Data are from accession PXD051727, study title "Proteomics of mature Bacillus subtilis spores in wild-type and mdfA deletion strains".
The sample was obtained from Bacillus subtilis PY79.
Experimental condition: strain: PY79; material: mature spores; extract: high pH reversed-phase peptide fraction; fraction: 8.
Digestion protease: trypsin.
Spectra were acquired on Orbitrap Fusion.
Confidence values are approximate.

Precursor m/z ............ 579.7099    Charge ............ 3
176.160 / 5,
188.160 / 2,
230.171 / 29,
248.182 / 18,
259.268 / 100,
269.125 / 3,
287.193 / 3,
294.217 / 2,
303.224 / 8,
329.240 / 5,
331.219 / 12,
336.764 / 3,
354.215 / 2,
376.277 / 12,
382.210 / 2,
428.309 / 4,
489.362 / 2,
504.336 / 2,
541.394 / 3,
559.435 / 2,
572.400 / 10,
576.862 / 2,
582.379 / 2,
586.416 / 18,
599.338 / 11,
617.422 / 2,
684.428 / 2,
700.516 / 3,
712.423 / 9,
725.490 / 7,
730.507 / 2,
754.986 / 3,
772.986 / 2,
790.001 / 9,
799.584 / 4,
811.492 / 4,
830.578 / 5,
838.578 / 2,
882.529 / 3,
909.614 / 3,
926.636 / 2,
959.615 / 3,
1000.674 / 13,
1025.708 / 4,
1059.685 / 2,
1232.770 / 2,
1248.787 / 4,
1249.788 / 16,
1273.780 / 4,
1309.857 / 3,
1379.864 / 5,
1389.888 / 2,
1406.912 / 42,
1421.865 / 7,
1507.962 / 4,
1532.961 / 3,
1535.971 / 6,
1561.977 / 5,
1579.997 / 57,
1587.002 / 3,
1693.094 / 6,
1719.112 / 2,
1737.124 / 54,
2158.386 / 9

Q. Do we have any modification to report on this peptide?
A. Yes, this peptide has a TMT 6/10/11-plex tag on the N-terminus and a TMT 6/10/11-plex tag on K12.

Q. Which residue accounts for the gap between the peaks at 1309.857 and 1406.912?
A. The interval measures 97.055 and matches proline (P), residue mass 97.053.

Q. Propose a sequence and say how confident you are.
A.
- (tmt)-TPGNIVAIRPLK(tmt) [99%]

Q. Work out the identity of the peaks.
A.
1737.124 parent
1406.912 y11
230.171 intact tag
586.416 y3
331.219 b1
376.277 y1
599.338 b4
712.423 b5
303.224 a1
725.490 y4-NH3
811.492 b6
428.309 y5 2+
1025.708 y7
909.614 y6-NH3
882.529 b7
1309.857 y10
269.125 int(PGN)
1389.888 y11-NH3
684.428 a5
838.578 y5-NH3
382.210 int(PGNI)
926.636 y6
489.362 y2

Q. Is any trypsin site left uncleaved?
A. Missed cleavages: none.

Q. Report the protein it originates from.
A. Cell shape-determining protein Mbl (mbl, P39751), residues 55 to 66.